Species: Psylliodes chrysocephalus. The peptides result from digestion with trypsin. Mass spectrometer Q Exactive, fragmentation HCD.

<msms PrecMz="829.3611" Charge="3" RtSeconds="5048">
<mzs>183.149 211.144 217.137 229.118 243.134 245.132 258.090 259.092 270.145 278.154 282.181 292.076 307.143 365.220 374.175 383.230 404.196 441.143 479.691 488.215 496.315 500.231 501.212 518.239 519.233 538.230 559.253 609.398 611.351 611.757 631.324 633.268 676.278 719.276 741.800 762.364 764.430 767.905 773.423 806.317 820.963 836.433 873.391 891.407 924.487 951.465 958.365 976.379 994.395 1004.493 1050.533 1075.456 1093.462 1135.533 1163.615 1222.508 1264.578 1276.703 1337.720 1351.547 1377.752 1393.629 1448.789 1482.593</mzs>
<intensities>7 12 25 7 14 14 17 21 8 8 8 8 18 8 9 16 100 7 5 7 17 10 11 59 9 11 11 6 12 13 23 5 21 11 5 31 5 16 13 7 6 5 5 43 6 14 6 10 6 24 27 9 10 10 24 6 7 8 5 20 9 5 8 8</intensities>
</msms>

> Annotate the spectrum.
307.143 y2 +C(cam)K, 404.196 y3 +P, 518.239 y4 +N, 631.324 y5 +L, 762.364 y6 +M, 891.407 y7 +E, 1004.493 y8 +L, 1135.533 y9 +M, 1264.578 y10 +E, 1393.629 y11 +E, 245.132 b2 +MI, 488.215 b4 +DQ, 559.253 b5 +A, 806.317 b7 +C(cam)S, 994.395 b9 +ST, 1093.462 b10 +V, 1222.508 b11 +E, 1351.547 b12 +E, 1482.593 b13 +M, 500.231 y4-H2O, 501.212 y4-NH3, 873.391 y7-H2O, 976.379 b9-H2O, 1075.456 b10-H2O, 217.137 a2, 229.118 internal-ID, 243.134 internal-LE, 258.090 internal-PC(cam), 259.092 internal-EE, 374.175 internal-EML

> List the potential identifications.
MIDQAC(cam)SSTVEEMLEMLNPC(cam)K
Match probability: 0.99